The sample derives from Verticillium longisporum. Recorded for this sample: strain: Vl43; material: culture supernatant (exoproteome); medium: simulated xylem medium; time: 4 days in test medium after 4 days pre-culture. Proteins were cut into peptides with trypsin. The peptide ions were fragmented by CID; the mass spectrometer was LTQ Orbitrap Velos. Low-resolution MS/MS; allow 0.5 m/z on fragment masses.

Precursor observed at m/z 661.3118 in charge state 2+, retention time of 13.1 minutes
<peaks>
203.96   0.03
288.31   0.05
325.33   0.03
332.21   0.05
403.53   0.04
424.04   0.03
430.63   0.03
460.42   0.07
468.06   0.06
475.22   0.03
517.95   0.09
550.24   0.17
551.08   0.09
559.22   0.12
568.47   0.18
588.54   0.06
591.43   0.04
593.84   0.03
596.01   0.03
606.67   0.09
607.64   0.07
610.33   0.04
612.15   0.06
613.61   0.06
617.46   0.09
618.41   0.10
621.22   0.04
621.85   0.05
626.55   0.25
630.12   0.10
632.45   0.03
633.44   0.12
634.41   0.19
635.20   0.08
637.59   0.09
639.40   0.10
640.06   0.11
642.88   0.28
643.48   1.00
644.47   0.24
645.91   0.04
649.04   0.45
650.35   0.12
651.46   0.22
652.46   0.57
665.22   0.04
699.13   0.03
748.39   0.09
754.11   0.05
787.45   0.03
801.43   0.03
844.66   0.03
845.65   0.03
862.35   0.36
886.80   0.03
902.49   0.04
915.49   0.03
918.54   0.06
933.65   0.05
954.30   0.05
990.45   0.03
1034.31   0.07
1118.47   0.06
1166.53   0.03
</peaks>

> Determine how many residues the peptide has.
Residue count: 13.

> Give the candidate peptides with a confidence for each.
1) VSTTANC(+57.02)QGAQGK (0.99)

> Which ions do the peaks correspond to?
203.96 -> y2, 288.31 -> b3, 332.21 -> y3, 517.95 -> y10^2+, 559.22 -> y11-H2O^2+, 568.47 -> y11^2+, 652.46 -> precursor-H2O^2+, 748.39 -> y7, 862.35 -> y8, 902.49 -> b9-NH3, 990.45 -> b10, 1034.31 -> y10